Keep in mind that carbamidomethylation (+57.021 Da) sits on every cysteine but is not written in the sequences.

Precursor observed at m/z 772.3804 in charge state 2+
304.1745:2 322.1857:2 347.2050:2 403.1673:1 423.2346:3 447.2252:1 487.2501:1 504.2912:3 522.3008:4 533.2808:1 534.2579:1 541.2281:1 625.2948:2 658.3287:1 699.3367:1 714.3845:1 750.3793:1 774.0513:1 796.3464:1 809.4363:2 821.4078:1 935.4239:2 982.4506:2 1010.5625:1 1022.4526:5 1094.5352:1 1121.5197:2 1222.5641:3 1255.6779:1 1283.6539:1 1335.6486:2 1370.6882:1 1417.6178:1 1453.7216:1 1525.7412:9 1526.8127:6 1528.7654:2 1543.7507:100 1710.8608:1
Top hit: HALTVSYFYDATR 0.99
Molecular formula: C71H102N18O21; Monoisotopic mass: 1542.7467 Da; Precursor error: -0.3 ppm; Matched intensity: 74%; Source protein: Homer protein homolog 3 (Homer3, Q99JP6); Residues: 33-45; Taxon: Mus musculus; Observed mass: 1542.746 Da
Marked peaks:
prec: 1543.7507
y8: 1022.4526
b5: 522.3008
y10: 1222.5641
b4: 423.2346
b5-H2O: 504.2912
y11: 1335.6486
y9: 1121.5197
y7: 935.4239
b3-H2O: 304.1745
b3: 322.1857
y5: 625.2948
y3: 347.2050

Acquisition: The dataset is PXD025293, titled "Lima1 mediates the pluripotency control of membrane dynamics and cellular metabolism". The specimen is from Mus musculus. Sample conditions: treatment: proximity-dependent biotinylation of Lima1 interactors; extract: anti-biotin antibody enrichment of biotinylated peptides. The proteins underwent trypsin digestion. For these measurements the instrument was timsTOF Pro. Processing: isotope clusters collapsed and converted to charge 1; other peaks left as measured.